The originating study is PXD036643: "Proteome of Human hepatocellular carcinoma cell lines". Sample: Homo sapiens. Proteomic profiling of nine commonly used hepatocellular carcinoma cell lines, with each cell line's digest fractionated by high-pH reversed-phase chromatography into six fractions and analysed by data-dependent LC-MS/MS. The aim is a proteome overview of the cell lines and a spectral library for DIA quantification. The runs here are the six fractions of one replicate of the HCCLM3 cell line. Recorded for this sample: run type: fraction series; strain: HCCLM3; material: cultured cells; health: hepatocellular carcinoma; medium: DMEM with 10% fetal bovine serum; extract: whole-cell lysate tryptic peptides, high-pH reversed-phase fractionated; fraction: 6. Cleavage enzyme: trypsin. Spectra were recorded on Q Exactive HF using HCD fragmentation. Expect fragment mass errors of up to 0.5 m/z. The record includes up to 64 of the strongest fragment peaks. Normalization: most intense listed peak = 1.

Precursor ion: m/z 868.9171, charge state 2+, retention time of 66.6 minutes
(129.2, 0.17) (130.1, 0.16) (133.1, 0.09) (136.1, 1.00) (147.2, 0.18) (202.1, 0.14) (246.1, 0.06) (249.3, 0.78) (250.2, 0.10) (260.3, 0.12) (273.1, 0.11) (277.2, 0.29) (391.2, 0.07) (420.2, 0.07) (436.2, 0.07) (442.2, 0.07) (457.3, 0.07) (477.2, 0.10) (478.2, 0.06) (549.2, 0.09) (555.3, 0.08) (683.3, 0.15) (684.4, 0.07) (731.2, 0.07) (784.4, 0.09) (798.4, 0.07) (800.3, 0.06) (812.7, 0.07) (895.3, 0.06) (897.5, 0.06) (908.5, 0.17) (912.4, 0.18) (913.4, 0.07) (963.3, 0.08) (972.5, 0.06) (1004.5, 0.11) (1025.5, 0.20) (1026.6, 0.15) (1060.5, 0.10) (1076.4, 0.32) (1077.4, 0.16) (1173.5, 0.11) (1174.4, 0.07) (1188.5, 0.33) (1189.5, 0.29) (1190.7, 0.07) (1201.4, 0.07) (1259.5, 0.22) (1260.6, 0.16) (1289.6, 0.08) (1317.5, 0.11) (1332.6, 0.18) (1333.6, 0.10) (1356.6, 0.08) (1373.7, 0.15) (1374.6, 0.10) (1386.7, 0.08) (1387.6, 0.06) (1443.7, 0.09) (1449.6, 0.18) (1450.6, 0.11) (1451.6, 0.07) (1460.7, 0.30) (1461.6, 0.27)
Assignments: 129.2 (y(1)-H2O); 136.1 (imm Y); 147.2 (y(1)); 249.3 (a(2)); 260.3 (y(2)); 277.2 (b(2)); 420.2 (y(3)); 477.2 (y(4)); 478.2 (b(4)); 549.2 (b(5)); 798.4 (y(7)); 895.3 (y(8)-NH3); 912.4 (y(8)); 913.4 (y(8) M+1); 1025.5 (y(9)); 1026.6 (y(9) M+1); 1076.4 (b(9)); 1077.4 (b(9) M+1); 1188.5 (y(10)); 1259.5 (y(11)); 1260.6 (b(11)); 1289.6 (a(12)); 1317.5 (b(12)); 1356.6 (y(12)-NH3); 1373.7 (y(12)); 1374.6 (y(12) M+1); 1443.7 (y(13)-NH3); 1460.7 (y(13)); 1461.6 (y(13) M+1)
Putative IDs:
#1 LYSNAYLNDLAGC[+57.0215]IK plus a sodium ion in place of a proton (+21.982 Da), site not determined	0.90
Organism: Homo sapiens